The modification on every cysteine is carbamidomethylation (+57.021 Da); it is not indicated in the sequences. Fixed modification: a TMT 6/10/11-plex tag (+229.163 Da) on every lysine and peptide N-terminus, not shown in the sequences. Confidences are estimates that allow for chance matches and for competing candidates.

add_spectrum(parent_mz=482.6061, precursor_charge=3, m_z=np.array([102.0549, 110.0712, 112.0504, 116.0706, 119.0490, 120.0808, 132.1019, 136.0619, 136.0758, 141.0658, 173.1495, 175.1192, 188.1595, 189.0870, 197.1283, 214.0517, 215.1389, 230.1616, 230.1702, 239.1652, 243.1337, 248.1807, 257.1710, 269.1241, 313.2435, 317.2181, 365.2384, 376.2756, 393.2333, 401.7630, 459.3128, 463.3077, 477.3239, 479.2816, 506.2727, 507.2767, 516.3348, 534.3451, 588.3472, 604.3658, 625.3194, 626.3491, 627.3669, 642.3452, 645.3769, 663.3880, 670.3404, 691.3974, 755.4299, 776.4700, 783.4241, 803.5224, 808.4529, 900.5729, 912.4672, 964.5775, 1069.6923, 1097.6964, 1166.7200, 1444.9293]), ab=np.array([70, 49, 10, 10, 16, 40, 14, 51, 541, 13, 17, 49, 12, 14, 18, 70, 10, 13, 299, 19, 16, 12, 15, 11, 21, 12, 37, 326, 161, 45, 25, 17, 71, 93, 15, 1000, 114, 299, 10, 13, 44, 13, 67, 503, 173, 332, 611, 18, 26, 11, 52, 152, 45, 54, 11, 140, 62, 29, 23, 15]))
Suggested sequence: YNYIEGTK
Assignment confidence: secure
PTMs: only the fixed ones
Intensity explained: 80%
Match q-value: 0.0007
Protein match: Cytosolic non-specific dipeptidase (CNDP2, Q96KP4)
Residues: 454-461
Precursor neutral mass: 1444.796 Da
Order not fixed by the main ion series: none
Annotated peaks:
  102.0549 immonium E
  136.0758 immonium Y
  215.1389 IE-CO internal
  230.1616 y2-H2O^2+
  230.1702 cleaved tag
  239.1652 y2^2+
  243.1337 IE internal
  365.2384 a1
  376.2756 y1
  393.2333 b1
  459.3128 y2-H2O
  477.3239 y2
  479.2816 a2
  507.2767 b2
  516.3348 y3-H2O
  534.3451 y3
  642.3452 a3
  645.3769 y4-H2O
  663.3880 y4
  670.3404 b3
  755.4299 a4
  776.4700 y5
  783.4241 b4
  912.4672 b5

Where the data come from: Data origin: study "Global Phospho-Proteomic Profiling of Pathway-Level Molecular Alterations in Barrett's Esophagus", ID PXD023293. The sample is from Homo sapiens. Sample conditions: material: esophageal biopsy; multiplexed: Barrett's esophagus, paired adjacent normal and non-Barrett's control biopsies. The digest was prepared with trypsin. Which instrument? Q Exactive HF-X. Note that fragments of known charge are reported as if singly charged.